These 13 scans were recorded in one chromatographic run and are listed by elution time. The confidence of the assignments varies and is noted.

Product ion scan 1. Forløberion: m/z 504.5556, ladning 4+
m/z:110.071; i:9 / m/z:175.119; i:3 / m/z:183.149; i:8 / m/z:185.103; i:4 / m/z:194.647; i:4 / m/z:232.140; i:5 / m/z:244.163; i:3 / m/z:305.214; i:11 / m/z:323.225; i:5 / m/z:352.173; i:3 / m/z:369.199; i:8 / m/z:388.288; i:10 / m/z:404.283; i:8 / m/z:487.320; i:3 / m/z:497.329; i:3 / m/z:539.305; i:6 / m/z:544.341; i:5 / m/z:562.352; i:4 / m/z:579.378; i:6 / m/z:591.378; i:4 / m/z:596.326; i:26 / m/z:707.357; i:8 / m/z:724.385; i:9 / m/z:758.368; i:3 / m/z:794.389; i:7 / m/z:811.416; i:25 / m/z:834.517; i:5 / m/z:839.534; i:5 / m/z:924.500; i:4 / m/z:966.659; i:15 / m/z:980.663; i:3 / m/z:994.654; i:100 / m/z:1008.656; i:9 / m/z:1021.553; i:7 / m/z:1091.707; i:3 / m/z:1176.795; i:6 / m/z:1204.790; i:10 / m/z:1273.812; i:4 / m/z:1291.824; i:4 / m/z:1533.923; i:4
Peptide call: (+304.21)-VTGK(+304.21)PISQGGIHGR
Match probability: 0.99
From protein: Glutamate dehydrogenase 1, mitochondrial (Glud1, P10860); Location: 255-268
Peak annotations:
- 175.119: y1
- 232.140: y2
- 369.199: y3
- 185.103: y3(2+)
- 539.305: y5
- 596.326: y6
- 724.385: y7
- 811.416: y8
- 924.500: y9
- 1021.553: y10
- 404.283: b1
- 562.352: b3
- 994.654: b4
- 1091.707: b5
- 1204.790: b6
- 1291.824: b7
- 1533.923: b10
- 352.173: y3-NH3
- 707.357: y7-NH3
- 794.389: y8-NH3
- 487.320: b2-H2O
- 544.341: b3-H2O
- 1273.812: b7-H2O
- 966.659: a4
- 1176.795: a6
- 591.378: internal-TGK(+304.21)
- 110.071: H immonium
- 305.214: whole tag

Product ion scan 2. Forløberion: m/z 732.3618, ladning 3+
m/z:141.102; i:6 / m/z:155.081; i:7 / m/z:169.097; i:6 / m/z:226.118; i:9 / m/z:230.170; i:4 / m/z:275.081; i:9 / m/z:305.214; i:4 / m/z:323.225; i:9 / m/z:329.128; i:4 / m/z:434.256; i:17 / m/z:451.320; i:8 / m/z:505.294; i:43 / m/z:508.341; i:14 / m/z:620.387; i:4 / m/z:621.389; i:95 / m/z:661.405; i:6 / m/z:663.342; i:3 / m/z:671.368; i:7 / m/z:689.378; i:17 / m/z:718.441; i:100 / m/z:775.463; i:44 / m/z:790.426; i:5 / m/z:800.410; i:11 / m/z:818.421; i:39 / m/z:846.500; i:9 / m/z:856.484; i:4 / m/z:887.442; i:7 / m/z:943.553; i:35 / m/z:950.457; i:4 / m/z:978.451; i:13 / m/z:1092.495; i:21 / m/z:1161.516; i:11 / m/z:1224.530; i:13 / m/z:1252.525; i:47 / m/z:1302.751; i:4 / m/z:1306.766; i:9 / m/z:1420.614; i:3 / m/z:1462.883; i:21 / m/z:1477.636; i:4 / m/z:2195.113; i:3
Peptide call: (+304.21)-EAPSEC(+57.02)NC(+57.02)PAGPP(+15.99)GK(+304.21)
Match probability: 0.75
Other possibilities: something else [0.25]
Peak annotations:
- 451.320: y1
- 508.341: y2
- 621.389: y3
- 718.441: y4
- 775.463: y5
- 846.500: y6
- 943.553: y7
- 434.256: b1
- 505.294: b2
- 689.378: b4
- 818.421: b5
- 978.451: b6
- 1092.495: b7
- 1252.525: b8
- 1420.614: b10
- 1477.636: b11
- 671.368: b4-H2O
- 800.410: b5-H2O
- 790.426: a5
- 950.457: a6
- 1224.530: a8
- 141.102: internal-AP-CO
- 155.081: internal-GP
- 169.097: internal-AP
- 226.118: internal-PAG
- 275.081: internal-C(+57.02)N
- 329.128: internal-C(+57.02)PA
- 305.214: whole tag

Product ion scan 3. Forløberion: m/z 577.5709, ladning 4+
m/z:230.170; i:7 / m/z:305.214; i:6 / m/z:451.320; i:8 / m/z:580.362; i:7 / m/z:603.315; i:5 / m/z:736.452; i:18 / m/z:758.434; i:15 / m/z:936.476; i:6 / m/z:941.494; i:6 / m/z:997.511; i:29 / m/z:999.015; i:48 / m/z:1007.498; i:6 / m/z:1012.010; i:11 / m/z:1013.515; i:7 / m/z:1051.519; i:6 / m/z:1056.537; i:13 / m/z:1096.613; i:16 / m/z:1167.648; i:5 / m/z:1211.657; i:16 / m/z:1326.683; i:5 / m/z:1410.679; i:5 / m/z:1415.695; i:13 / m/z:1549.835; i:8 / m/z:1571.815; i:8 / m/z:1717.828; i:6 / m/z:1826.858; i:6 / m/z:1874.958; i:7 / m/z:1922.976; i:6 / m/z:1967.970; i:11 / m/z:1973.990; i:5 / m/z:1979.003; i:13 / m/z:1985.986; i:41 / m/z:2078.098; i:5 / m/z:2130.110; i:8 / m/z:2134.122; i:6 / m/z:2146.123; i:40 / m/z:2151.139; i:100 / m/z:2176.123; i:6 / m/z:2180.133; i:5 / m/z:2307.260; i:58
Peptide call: (+304.21)-EK(+304.21)DDAPVADGVEK(+304.21) with a sodium ion in place of a proton (+21.982 Da) (unlocalised)
Match probability: 0.40
Other possibilities: something else [0.60]
Peak annotations:
- 451.320: y1
- 580.362: y2
- 736.452: y4
- 1211.657: y9
- 1326.683: y10
- 1096.613: b4
- 1167.648: b5
- 1571.815: b9
- 2307.260: precursor
- 305.214: whole tag

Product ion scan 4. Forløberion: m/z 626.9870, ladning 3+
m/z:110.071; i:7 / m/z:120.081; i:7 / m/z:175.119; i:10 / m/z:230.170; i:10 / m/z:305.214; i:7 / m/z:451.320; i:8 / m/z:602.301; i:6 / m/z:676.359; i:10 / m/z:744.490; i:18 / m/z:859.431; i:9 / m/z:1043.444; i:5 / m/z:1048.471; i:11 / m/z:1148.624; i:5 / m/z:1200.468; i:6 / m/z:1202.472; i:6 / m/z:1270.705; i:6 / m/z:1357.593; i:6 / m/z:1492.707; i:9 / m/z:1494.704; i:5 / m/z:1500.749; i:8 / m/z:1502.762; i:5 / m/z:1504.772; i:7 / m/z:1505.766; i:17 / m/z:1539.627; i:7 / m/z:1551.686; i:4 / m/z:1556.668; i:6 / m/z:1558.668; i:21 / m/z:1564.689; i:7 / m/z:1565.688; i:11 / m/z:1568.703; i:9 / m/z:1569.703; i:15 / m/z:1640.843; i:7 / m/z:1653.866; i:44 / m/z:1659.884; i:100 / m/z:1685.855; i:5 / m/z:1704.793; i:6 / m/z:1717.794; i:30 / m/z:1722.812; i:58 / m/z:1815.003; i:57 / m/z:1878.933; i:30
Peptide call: unidentified

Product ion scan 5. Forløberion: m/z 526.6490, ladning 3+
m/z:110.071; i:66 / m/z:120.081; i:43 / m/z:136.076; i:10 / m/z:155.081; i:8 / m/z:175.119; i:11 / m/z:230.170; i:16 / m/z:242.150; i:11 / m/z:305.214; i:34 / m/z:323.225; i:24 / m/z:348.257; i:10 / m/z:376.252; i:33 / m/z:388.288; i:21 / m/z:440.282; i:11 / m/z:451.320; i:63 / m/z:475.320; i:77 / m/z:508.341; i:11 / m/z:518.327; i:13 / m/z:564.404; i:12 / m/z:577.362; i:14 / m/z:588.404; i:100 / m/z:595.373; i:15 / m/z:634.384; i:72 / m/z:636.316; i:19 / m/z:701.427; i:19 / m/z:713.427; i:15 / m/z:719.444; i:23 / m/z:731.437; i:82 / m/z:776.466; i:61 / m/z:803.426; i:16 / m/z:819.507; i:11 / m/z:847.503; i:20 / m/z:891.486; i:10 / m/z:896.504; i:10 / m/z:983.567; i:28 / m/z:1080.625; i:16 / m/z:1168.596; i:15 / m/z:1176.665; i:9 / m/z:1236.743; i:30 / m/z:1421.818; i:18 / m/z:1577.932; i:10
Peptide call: (+304.21)-AVIMGAPGS(-18.01)GK(+304.21)
Match probability: 0.75
Other possibilities: something else [0.25]
Peak annotations:
- 451.320: y1
- 508.341: y2
- 577.362: y3
- 634.384: y4
- 731.437: y5
- 376.252: b1
- 475.320: b2
- 588.404: b3
- 719.444: b4
- 776.466: b5
- 847.503: b6
- 713.427: y5-H2O
- 701.427: b4-H2O
- 983.567: b8-H2O
- 348.257: a1
- 819.507: a6
- 1577.932: precursor
- 155.081: internal-PG
- 305.214: whole tag

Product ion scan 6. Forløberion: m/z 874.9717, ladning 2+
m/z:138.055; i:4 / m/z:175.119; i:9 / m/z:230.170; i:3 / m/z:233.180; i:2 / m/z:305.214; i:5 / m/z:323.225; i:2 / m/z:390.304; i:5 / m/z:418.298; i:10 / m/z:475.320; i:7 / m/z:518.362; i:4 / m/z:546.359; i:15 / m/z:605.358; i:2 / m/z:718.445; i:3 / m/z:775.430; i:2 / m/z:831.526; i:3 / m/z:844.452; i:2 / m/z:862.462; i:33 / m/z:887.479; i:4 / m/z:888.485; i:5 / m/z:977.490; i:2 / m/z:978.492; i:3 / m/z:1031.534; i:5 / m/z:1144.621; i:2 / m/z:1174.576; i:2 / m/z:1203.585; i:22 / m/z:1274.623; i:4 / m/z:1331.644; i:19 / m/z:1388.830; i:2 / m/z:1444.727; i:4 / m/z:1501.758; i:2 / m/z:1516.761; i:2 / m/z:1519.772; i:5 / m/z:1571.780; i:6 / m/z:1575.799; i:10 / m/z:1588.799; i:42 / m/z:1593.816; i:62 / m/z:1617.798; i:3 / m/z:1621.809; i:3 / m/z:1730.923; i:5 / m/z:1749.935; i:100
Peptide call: (+304.21)-LGAPEN(+0.98)SGISTLER
Match probability: 0.99
From protein: FERM, ARHGEF and pleckstrin domain-containing protein 1 (Farp1, F1LYQ8); Location: 14-27
Peak annotations:
- 175.119: y1
- 775.430: y7
- 862.462: y8
- 977.490: y9
- 1203.585: y11
- 1274.623: y12
- 1331.644: y13
- 418.298: b1
- 475.320: b2
- 546.359: b3
- 887.479: b6
- 1031.534: b8
- 1144.621: b9
- 844.452: y8-H2O
- 390.304: a1
- 518.362: a3
- 305.214: whole tag

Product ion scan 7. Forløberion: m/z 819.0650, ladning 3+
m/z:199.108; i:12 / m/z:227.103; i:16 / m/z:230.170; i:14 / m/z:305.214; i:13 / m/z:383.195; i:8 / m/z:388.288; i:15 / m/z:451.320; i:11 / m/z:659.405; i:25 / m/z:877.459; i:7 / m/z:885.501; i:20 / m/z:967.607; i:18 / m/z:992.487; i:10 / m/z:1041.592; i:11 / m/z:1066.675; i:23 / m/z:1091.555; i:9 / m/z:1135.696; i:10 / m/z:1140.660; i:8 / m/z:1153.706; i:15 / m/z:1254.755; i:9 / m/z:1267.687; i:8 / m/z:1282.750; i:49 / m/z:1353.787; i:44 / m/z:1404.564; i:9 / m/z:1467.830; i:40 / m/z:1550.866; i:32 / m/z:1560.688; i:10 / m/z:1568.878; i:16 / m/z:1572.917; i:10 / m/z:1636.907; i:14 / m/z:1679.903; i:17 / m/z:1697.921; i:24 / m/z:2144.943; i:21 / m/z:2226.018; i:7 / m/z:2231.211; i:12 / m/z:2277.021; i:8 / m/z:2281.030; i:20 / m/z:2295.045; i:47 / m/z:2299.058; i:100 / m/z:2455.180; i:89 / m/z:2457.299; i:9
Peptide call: (+304.21)-AFEEEQAQWDC(+57.02)VNAK(+304.21) plus a sodium ion in place of a proton (+21.982 Da), site not determined
Match probability: 0.30
Other possibilities: something else [0.70]
Peak annotations:
- 451.320: y1
- 1560.688: b10
- 2455.180: precursor
- 305.214: whole tag

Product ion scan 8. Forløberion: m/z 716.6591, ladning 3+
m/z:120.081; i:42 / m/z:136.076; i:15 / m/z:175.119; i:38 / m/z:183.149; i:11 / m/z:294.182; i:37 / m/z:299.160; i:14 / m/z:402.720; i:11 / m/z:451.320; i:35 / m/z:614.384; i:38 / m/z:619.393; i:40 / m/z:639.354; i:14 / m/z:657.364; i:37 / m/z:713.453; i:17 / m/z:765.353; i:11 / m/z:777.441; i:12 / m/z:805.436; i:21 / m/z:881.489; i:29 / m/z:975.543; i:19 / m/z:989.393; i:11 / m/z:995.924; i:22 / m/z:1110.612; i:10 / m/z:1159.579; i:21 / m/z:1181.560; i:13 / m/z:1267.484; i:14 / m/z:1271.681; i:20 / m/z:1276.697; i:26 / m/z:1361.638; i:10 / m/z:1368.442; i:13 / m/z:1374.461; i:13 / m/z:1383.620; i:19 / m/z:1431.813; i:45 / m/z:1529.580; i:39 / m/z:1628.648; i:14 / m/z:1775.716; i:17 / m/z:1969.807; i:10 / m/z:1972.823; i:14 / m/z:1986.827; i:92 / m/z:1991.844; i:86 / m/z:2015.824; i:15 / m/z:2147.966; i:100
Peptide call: (+304.21)-NAC(+57.02)DSDYDFDVFVVR + a sodium ion in place of a proton (+21.982 Da) (site open)
Match probability: 0.90
From protein: NADH dehydrogenase [ubiquinone] flavoprotein 1, mitochondrial (Ndufv1, A0A8I6ALF5); Location: 185-199
Peak annotations:
- 175.119: y1
- 619.393: y5
- 881.489: y7
- 1159.579: y9
- 1383.620: y11
- 765.353: b4
- 989.393: b6
- 1267.484: b8
- 1529.580: b10
- 1628.648: b11
- 1775.716: b12
- 2147.966: precursor
- 120.081: F immonium
- 136.076: Y immonium

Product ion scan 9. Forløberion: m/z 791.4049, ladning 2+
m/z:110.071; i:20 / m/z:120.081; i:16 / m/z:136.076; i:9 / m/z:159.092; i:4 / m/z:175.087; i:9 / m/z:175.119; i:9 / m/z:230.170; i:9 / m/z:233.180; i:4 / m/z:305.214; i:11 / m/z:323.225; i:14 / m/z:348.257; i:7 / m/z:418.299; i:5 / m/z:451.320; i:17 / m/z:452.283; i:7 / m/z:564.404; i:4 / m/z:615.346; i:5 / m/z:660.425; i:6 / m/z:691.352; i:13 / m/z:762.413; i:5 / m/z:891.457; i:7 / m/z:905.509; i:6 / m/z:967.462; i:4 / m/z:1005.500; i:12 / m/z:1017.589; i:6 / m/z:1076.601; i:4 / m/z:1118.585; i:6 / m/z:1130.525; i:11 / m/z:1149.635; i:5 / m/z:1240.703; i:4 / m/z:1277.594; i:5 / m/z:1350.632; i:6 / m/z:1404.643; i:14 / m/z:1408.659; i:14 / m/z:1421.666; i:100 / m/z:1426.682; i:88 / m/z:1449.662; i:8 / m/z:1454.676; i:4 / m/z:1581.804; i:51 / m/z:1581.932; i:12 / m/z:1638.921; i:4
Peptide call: (+304.21)-FYFENLW(+15.99)SR
Match probability: 0.75
Other possibilities: something else [0.25]
Peak annotations:
- 175.119: y1
- 691.352: y5
- 967.462: y7
- 1130.525: y8
- 452.283: b1
- 615.346: b2
- 762.413: b3
- 891.457: b4
- 1005.500: b5
- 1118.585: b6
- 1581.804: precursor
- 120.081: F immonium
- 136.076: Y immonium
- 159.092: W immonium
- 305.214: whole tag

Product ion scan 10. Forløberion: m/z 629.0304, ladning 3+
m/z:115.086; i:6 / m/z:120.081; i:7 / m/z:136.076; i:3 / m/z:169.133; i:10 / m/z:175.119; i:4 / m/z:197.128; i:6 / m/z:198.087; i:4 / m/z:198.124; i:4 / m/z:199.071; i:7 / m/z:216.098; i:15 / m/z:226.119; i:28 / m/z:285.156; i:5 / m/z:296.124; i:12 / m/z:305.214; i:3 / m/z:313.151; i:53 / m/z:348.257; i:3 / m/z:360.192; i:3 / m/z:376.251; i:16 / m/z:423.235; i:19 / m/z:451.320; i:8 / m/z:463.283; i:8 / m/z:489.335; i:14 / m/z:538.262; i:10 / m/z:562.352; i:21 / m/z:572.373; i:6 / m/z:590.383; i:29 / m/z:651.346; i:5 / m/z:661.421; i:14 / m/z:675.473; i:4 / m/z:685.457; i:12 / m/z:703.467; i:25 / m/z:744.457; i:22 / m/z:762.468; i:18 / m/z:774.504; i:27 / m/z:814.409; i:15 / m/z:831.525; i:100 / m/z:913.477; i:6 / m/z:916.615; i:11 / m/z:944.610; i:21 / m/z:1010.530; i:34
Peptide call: (+304.21)-ASVVTLPVYLN(+0.98)FTR
Match probability: 0.99
From protein: Cytoplasmic dynein 1 heavy chain 1 (Dync1h1, P38650); Location: 4600-4613
Peak annotations:
- 175.119: y1
- 423.235: y3
- 538.262: y4
- 651.346: y5
- 814.409: y6
- 913.477: y7
- 1010.530: y8
- 376.251: b1
- 463.283: b2
- 562.352: b3
- 661.421: b4
- 762.468: b5
- 744.457: b5-H2O
- 348.257: a1
- 360.192: internal-PVY
- 120.081: F immonium
- 136.076: Y immonium
- 305.214: whole tag

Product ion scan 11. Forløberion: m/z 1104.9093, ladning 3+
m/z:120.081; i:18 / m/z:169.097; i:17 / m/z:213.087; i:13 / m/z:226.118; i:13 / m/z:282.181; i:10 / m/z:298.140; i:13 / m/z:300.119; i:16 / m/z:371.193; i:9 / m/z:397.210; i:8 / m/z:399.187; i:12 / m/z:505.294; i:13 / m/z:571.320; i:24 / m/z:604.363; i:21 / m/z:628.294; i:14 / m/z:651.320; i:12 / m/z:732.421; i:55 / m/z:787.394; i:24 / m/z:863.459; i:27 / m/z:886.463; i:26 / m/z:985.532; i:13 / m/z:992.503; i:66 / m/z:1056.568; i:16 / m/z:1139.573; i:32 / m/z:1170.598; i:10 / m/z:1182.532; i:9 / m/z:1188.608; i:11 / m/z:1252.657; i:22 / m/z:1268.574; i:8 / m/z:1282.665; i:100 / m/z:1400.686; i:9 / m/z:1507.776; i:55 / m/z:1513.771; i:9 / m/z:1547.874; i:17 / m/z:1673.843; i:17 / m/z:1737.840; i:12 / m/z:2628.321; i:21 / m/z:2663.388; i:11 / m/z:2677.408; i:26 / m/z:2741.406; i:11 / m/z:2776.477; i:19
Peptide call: (+304.21)-GLQFGSSFQRHSEPSTPTQYGALRTVR as its M+1 isotope
Match probability: 0.50
Other possibilities: SGQSLVLPC(+57.02)RPPIGLPPAIIFWM(+15.99)DNSFQR [0.05]; something else [0.45]
More than one peptide fits the precursor and some of the fragments.
Peak annotations, assuming the first:
- 120.081: F immonium

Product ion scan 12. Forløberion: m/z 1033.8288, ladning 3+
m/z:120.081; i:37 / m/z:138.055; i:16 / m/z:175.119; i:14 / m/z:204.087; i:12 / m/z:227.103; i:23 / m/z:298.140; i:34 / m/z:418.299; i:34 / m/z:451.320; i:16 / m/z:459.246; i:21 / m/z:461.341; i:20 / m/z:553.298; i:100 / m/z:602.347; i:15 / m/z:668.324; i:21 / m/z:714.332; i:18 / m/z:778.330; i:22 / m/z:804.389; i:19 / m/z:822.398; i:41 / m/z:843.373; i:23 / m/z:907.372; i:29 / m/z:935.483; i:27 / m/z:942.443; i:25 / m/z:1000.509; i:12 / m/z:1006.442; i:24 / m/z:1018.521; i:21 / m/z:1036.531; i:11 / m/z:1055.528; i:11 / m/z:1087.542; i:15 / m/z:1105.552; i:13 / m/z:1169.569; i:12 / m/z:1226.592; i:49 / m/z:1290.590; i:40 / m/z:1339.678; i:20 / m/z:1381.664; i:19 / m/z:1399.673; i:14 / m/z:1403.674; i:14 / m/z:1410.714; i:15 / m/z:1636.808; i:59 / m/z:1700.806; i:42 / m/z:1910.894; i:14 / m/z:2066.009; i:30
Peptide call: (+304.21)-IC(+47.98)DPGLTAFEPEALGNLVEGM(+15.99)DFHR
Match probability: 0.35
Other possibilities: something else [0.65]
Peak annotations:
- 175.119: y1
- 459.246: y3
- 778.330: y6
- 907.372: y7
- 1006.442: y8
- 1290.590: y11
- 1403.674: y12
- 1700.806: y15
- 418.299: b1
- 1399.673: b10
- 714.332: y6-CH4SO
- 843.373: y7-CH4SO
- 942.443: y8-CH4SO
- 1055.528: y9-CH4SO
- 1169.569: y10-CH4SO
- 1226.592: y11-CH4SO
- 1339.678: y12-CH4SO
- 1410.714: y13-CH4SO
- 1636.808: y15-CH4SO
- 1105.552: b8-H2O
- 1381.664: b10-H2O
- 298.140: internal-PEA
- 120.081: F immonium

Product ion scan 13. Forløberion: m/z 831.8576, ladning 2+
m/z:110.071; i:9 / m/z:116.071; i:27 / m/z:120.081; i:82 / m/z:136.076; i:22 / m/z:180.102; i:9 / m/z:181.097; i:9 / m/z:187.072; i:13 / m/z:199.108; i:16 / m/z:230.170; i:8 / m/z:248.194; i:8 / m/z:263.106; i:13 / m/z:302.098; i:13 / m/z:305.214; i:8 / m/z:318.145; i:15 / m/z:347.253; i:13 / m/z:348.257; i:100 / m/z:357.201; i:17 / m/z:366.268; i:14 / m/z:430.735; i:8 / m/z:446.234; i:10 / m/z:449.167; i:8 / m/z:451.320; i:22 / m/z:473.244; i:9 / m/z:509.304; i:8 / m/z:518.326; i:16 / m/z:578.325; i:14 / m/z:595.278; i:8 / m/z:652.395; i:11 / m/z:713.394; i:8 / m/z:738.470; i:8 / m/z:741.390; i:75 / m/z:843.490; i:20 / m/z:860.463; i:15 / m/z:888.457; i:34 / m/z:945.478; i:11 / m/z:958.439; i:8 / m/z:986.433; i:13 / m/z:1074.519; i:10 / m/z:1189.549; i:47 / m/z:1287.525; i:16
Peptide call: (+304.21)-GFS(+79.97)YFGEDLM(+15.99)P
Match probability: 0.98
From protein: Protein kinase C epsilon type (Prkce, P09216); Location: 727-737
Peak annotations:
- 116.071: y1
- 263.106: y2
- 509.304: b2
- 986.433: b5
- 1287.525: b8
- 199.108: y2-CH4SO
- 578.325: b3-H3PO4
- 741.390: b4-H3PO4
- 888.457: b5-H3PO4
- 945.478: b6-H3PO4
- 1074.519: b7-H3PO4
- 1189.549: b8-H3PO4
- 958.439: a5
- 187.072: internal-GE
- 302.098: internal-GED
- 449.167: internal-FGED
- 120.081: F immonium
- 136.076: Y immonium
- 305.214: whole tag

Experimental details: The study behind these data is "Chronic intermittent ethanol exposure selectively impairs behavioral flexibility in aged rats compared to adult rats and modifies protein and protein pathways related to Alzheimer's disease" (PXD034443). The analysed material came from Rattus norvegicus. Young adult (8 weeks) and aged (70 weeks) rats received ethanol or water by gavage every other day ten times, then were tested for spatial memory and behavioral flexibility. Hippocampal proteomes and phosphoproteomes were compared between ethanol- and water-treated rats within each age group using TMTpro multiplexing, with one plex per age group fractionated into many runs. Recorded for this sample: material: hippocampus; time: young adult (8 weeks old at start); tmt mix: ethanol gavage and water gavage rats; fraction: 16. Enzyme: trypsin. The experiment used Q Exactive HF as its mass spectrometer.